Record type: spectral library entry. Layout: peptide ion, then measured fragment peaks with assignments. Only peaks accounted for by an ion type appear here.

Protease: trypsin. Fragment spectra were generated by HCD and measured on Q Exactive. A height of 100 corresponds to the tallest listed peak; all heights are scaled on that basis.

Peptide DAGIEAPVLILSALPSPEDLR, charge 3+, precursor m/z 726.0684
m/z 159.076; rel_int 6; annotation a2
m/z 187.071; rel_int 7; annotation b2
m/z 244.092; rel_int 22; annotation b3
m/z 288.203; rel_int 14; annotation y2
m/z 310.212; rel_int 4; annotation internal PVL
m/z 329.181; rel_int 11; annotation a4
m/z 357.176; rel_int 11; annotation b4
m/z 407.209; rel_int 8; annotation y7++
m/z 423.296; rel_int 4; annotation internal PVLI
m/z 486.216; rel_int 3; annotation b5
m/z 536.378; rel_int 3; annotation internal PVLIL
m/z 557.254; rel_int 5; annotation b6
m/z 629.324; rel_int 9; annotation y5
m/z 716.358; rel_int 5; annotation y6
m/z 753.376; rel_int 4; annotation b8
m/z 813.409; rel_int 100; annotation y7
m/z 866.461; rel_int 11; annotation b9
m/z 926.493; rel_int 12; annotation y8
m/z 979.549; rel_int 9; annotation b10
m/z 997.528; rel_int 7; annotation y9
m/z 1084.561; rel_int 11; annotation y10
m/z 1197.646; rel_int 5; annotation y11
Confidence: 0.99

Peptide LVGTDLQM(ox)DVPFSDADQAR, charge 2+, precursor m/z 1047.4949
m/z 175.119; rel_int 5; annotation y1
m/z 185.164; rel_int 5; annotation a2
m/z 213.159; rel_int 5; annotation b2
m/z 246.156; rel_int 3; annotation y2
m/z 374.214; rel_int 7; annotation y3
m/z 387.187; rel_int 2; annotation internal GTDL
m/z 468.245; rel_int 3; annotation b5-H2O
m/z 486.256; rel_int 5; annotation b5
m/z 489.240; rel_int 3; annotation y4
m/z 560.277; rel_int 9; annotation y5
m/z 581.331; rel_int 3; annotation b6-H2O
m/z 599.343; rel_int 3; annotation b6
m/z 675.303; rel_int 4; annotation y6
m/z 727.402; rel_int 4; annotation b7
m/z 762.336; rel_int 8; annotation y7
m/z 909.406; rel_int 4; annotation y8
m/z 941.414; rel_int 2; annotation y17++
m/z 971.443; rel_int 3; annotation b9-H2O
m/z 989.455; rel_int 9; annotation b9
m/z 1006.457; rel_int 100; annotation y9
m/z 1024.529; rel_int 3; annotation b10-CH4SO
m/z 1038.493; rel_int 3; annotation prec-H2O++
m/z 1060.537; rel_int 3; annotation a10
m/z 1070.516; rel_int 6; annotation b10-H2O
m/z 1088.528; rel_int 11; annotation b10
m/z 1105.525; rel_int 11; annotation y10
m/z 1220.552; rel_int 11; annotation y11
m/z 1303.590; rel_int 5; annotation y12-CH4SO
m/z 1367.589; rel_int 11; annotation y12
m/z 1431.645; rel_int 3; annotation y13-CH4SO
m/z 1478.621; rel_int 3; annotation y13-NH3
m/z 1495.645; rel_int 7; annotation y13
m/z 1608.734; rel_int 3; annotation y14
m/z 1723.759; rel_int 2; annotation y15
Confidence: 0.99

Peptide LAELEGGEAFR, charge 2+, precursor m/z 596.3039
m/z 86.097; rel_int 82; annotation immonium L/I
m/z 102.055; rel_int 17; annotation immonium E
m/z 120.081; rel_int 21; annotation immonium F
m/z 157.133; rel_int 56; annotation a2
m/z 175.118; rel_int 15; annotation y1
m/z 185.128; rel_int 84; annotation b2
m/z 187.071; rel_int 7; annotation internal EG
m/z 201.087; rel_int 18; annotation internal AE
m/z 215.139; rel_int 23; annotation internal EL-CO
m/z 243.133; rel_int 17; annotation internal EL
m/z 314.171; rel_int 54; annotation b3
m/z 393.223; rel_int 12; annotation y3
m/z 427.255; rel_int 7; annotation b4
m/z 443.212; rel_int 8; annotation internal AELE
m/z 579.285; rel_int 9; annotation y5
m/z 636.309; rel_int 100; annotation y6
m/z 747.342; rel_int 9; annotation y7-H2O
m/z 765.351; rel_int 87; annotation y7
m/z 878.436; rel_int 52; annotation y8
m/z 989.466; rel_int 7; annotation y9-H2O
m/z 1007.476; rel_int 36; annotation y9
m/z 1078.516; rel_int 15; annotation y10
Confidence: 0.99